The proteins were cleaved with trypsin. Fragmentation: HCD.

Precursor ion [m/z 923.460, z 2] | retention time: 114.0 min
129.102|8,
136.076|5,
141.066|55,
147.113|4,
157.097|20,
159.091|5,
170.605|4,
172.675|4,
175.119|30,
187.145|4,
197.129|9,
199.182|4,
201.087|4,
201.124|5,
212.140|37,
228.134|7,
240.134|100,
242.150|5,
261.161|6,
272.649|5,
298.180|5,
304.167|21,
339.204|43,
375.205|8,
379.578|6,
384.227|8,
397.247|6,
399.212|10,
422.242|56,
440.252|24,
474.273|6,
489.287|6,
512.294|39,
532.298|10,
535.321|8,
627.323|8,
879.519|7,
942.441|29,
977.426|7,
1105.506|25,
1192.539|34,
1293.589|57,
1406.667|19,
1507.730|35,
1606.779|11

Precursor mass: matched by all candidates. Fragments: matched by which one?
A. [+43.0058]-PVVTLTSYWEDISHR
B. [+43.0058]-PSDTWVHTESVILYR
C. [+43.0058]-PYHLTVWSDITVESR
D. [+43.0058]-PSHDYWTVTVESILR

(A)

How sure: confident
Marked peaks: 175.119 is y1 +R | 399.212 is y3 +SH | 512.294 is y4 +I | 627.323 is y5 +D | 942.441 is y7 +WE | 1105.506 is y8 +Y | 1192.539 is y9 +S | 1293.589 is y10 +T | 1406.667 is y11 +L | 1507.730 is y12 +T | 1606.779 is y13 +V | 141.066 is b1 +[+43.0058]-P | 240.134 is b2 +V | 339.204 is b3 +V | 440.252 is b4 +T | 422.242 is b4-H2O | 535.321 is b5-H2O | 212.140 is a2 | 201.124 is internal VT | 136.076 is imm. Y | 159.091 is imm. W